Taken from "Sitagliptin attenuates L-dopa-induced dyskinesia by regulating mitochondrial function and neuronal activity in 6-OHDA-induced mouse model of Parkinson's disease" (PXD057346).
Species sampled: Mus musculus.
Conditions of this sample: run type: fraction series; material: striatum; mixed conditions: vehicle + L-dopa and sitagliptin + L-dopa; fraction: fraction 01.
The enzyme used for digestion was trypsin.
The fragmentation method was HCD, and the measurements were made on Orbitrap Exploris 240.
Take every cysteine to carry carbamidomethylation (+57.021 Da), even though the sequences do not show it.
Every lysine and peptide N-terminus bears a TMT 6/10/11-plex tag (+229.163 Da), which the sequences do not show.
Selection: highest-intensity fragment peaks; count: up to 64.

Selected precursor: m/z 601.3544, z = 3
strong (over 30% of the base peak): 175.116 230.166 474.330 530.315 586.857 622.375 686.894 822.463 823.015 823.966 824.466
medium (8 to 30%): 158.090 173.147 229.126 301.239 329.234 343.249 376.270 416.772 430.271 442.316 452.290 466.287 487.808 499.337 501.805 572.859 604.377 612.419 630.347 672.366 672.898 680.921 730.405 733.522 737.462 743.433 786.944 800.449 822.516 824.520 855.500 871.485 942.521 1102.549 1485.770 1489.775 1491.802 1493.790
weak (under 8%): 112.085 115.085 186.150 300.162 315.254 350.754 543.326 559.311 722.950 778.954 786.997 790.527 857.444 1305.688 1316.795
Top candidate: LKCAAGLAELAAR (secure)
Elemental formula: C73[13C]8H142N20[15N]2O21S
Theoretical neutral mass: 1801.0650 Da
Error: -13.1 ppm
Bond coverage: 11 of 12
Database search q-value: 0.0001
Taxon: Mus musculus
Measured neutral mass: 1801.041 Da
Order not shown by the fragments: L10-A11
Fragment assignments: 112.085 [imm. R-NH3]; 158.090 [y1-NH3]; 175.116 [y1]; 229.126 [y2-NH3]; 230.166 [intact tag]; 300.162 [y3-NH3]; 315.254 [a1]; 343.249 [b1]; 350.754 [b2++]; 430.271 [y4]; 466.287 [b4++]; 501.805 [b5++]; 530.315 [b6++]; 559.311 [y5]; 586.857 [b7++]; 622.375 [b8++]; 630.347 [y6]; 686.894 [b9++]; 730.405 [y12++]; 743.433 [y7]; 778.954 [b11++]; 800.449 [y8]; 871.485 [y9]; 942.521 [y10]; 1102.549 [y11]